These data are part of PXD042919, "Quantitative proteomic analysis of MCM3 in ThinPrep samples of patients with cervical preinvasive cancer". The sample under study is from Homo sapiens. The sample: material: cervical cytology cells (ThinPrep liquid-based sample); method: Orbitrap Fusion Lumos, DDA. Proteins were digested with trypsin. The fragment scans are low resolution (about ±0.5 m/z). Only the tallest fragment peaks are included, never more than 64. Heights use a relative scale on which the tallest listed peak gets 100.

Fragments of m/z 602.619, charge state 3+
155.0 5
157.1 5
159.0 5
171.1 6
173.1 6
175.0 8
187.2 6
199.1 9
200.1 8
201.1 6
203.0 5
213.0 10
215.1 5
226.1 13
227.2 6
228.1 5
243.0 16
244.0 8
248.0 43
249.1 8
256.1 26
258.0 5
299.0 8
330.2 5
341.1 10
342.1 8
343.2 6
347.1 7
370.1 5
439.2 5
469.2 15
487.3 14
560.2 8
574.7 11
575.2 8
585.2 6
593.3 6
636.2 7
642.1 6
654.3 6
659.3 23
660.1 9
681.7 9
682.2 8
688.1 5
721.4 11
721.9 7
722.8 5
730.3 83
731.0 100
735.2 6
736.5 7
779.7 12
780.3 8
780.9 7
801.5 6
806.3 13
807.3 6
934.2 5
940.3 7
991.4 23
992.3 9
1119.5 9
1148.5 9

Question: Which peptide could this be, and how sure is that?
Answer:
* SC[+57.0215]VPGADKGQFPNLC[+57.0215]R: 99%

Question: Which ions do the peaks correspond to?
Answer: 157.1 y1-H2O | 175.0 y1 | 248.0 b2 | 347.1 b3 | 487.3 y13+++ or y8-H2O++ | 560.2 y9++ | 574.7 b11++ | 659.3 y5 | 660.1 y5 isotope | 681.7 y12++ | 721.4 y13-H2O++ | 730.3 y13++ | 779.7 y14++ | 806.3 y6 | 991.4 y8 | 992.3 y8 isotope | 1119.5 y9

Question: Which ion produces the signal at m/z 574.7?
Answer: m/z 574.7 represents b11++, namely the first 11 residues (SCVPGADKGQF), charge 2+.

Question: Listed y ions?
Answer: y1, y5, y6, y8, y9, y12, y13 and y14.